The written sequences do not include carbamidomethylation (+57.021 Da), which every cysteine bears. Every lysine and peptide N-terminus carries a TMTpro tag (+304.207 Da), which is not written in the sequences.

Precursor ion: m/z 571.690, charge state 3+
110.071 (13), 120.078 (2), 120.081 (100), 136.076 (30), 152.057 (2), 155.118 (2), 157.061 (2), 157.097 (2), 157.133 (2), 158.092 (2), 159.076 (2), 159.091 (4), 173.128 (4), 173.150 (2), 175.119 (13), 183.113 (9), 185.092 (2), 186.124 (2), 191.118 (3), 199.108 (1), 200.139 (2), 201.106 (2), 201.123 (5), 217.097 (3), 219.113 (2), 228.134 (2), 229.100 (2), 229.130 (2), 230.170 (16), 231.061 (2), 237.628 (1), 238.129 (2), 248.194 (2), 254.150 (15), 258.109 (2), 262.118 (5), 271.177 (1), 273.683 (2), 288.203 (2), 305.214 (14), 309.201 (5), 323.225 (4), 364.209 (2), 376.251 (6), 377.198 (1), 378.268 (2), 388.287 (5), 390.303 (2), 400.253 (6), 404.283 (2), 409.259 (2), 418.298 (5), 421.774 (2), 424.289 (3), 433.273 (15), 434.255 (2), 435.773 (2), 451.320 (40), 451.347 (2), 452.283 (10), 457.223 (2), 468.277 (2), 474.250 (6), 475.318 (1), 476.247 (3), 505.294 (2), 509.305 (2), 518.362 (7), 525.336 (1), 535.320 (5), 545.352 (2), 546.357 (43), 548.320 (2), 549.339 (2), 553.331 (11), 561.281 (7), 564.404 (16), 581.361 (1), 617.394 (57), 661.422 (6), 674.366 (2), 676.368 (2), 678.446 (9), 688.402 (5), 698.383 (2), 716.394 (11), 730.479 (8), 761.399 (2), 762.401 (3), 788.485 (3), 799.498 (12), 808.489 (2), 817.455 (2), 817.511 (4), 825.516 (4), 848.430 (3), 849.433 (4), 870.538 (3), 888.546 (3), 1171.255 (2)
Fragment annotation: 451.320 is y1, 564.404 is y2, 678.446 is y3, 825.516 is y4, 376.251 is b1, 433.273 is b2, 546.357 is b3, 617.394 is b4, 730.479 is b5, 817.511 is b6, 888.546 is b7, 661.422 is y3-NH3, 808.489 is y4-NH3, 799.498 is b6-H2O, 870.538 is b7-H2O, 518.362 is a3, 159.076 is internal SA, 173.128 is internal IS-CO, 183.113 is internal IS-H2O, 191.118 is internal AF-CO, 200.139 is internal NL-CO, 201.123 is internal IS, 219.113 is internal AF, 228.134 is internal NL, 262.118 is internal FN, 120.081 is Imm-F, 305.214 is intact tag
Candidate: AGIAISAFNLK (prob. 99%)
PTMs: only the fixed ones
Chemical formula: C67[13C]14H135N15[15N]4O20
Intensity explained: 58%
Backbone bonds with an ion: 10 of 10
Taxon: Homo sapiens
Measured neutral mass: 1712.048 Da

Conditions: The sample comes from Homo sapiens. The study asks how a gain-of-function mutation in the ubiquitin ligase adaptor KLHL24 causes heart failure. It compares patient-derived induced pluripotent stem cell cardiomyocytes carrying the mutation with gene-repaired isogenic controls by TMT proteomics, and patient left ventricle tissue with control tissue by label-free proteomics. For digestion, trypsin was used. The peptide ions were fragmented by HCD; the mass spectrometer was Orbitrap Exploris 480.